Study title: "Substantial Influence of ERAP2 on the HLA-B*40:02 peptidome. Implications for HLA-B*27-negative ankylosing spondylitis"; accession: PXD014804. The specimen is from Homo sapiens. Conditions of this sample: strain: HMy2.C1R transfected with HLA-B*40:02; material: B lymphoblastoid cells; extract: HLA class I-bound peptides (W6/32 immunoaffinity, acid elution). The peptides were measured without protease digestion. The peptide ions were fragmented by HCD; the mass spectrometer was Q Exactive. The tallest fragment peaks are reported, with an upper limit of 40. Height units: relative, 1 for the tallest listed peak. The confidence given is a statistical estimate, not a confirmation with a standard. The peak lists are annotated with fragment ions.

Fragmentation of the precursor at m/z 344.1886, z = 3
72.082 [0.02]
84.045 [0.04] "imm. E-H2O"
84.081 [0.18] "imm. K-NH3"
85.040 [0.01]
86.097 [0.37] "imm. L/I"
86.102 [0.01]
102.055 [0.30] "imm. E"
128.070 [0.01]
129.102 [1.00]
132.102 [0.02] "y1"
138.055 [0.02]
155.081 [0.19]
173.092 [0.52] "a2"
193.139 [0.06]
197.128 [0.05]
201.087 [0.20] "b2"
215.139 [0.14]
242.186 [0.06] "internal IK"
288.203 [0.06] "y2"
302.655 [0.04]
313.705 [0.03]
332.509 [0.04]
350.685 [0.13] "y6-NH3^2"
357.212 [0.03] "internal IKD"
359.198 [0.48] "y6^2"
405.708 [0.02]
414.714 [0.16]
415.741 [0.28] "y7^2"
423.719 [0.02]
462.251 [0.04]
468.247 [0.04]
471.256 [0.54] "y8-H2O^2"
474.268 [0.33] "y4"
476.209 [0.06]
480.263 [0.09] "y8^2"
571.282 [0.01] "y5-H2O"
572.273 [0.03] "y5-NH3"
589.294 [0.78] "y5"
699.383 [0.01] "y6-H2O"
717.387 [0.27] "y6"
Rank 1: AEIKDGERL
Estimated probability: 99%
Modified residues: none; Chemical formula: C43H75N13O16; Calculated monoisotopic mass: 1029.5455 Da; Explained intensity: 71%; Bond coverage: 7 of 8; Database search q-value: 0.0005; Protein's organism: Homo sapiens